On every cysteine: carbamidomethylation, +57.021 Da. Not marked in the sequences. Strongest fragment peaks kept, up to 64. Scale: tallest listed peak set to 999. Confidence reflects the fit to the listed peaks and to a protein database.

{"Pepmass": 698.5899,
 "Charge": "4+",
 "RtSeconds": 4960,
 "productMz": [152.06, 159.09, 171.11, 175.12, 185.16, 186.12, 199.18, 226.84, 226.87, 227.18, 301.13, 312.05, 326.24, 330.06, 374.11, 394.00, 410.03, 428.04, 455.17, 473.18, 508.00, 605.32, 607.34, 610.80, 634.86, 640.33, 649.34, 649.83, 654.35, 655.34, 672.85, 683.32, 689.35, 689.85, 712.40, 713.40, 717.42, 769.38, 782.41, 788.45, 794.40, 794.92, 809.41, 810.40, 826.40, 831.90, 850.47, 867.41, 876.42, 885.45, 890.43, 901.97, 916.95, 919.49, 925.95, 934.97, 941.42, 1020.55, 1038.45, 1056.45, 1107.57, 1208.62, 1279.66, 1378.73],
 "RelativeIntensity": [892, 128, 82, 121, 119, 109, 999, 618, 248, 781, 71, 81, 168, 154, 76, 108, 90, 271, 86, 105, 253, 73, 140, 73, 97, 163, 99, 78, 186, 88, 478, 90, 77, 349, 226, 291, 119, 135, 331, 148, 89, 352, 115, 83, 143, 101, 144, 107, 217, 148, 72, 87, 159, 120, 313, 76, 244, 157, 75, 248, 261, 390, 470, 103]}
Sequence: GKKPLKPYEGDMPFFDN[+0.9840]GDGTTTFK (very likely, 90%)
Elemental formula: C127H187N29O40S
Theoretical neutral mass: 2790.3211 Da
Precursor error: +3.4 ppm
Intensity explained: 20%
Bonds covered: 9 of 24
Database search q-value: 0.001
Order not fixed by the main ion series: G1-K2, K3-D11, P13-F14, G20-K25
Ions assigned:
186.12  b2
607.34  b11^2
654.35  y6
672.85  b12^2
769.38  y7
794.92  b14^2
826.40  y8
916.95  b16-H2O^2
925.95  b16^2
941.42  y9
1038.45  y10-H2O
1056.45  y10

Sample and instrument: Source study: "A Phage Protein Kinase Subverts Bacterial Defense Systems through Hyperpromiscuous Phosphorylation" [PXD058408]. This one is from Escherichia coli. The study asks how the T7 phage kinase (T7K, gene 0.7) counteracts bacterial defences, using phosphoproteomics of E. coli infected with wild-type T7 and kinase mutants, other phages, or carrying defence systems. The design includes uninfected controls, kinase knockout and catalytic-dead T7 mutants, time courses, and three biological replicates per infection state. Experimental condition: material: cells. Enzyme used for proteolysis: trypsin. The fragmentation method was HCD.